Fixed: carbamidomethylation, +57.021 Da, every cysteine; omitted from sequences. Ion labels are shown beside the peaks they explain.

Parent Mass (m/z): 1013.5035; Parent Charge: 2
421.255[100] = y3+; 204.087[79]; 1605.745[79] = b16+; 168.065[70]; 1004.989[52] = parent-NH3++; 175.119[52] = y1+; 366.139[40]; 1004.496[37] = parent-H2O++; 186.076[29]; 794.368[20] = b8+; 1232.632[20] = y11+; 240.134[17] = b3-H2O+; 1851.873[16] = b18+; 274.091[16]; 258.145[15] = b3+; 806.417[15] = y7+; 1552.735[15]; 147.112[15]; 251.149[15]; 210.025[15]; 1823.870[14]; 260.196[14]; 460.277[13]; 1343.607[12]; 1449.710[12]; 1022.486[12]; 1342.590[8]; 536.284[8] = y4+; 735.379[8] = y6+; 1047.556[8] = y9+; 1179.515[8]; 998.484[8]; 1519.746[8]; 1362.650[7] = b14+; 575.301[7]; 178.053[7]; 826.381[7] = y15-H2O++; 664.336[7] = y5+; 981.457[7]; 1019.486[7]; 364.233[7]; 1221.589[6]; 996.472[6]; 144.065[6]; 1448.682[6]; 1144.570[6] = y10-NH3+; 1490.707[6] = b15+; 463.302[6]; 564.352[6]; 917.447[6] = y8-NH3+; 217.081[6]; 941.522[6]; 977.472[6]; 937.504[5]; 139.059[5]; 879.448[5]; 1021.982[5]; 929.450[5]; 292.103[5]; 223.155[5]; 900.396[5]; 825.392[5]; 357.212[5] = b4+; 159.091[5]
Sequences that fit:
1. GSLVQASEANLQAAQDFVR, carrying a sodium ion in place of a proton (+21.982 Da) at an undetermined site 0.90
From protein: Inter-alpha-trypsin inhibitor heavy chain H1 (ITIH1, P19827)
Position in protein: 342-360

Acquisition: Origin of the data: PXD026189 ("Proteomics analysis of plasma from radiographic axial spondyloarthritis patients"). The sample derives from Homo sapiens. Sample details: material: depleted plasma; treatment: adalimumab; clinical group: axial spondyloarthritis, non-responder. The sample was digested using trypsin. These spectra were measured on Q Exactive HF.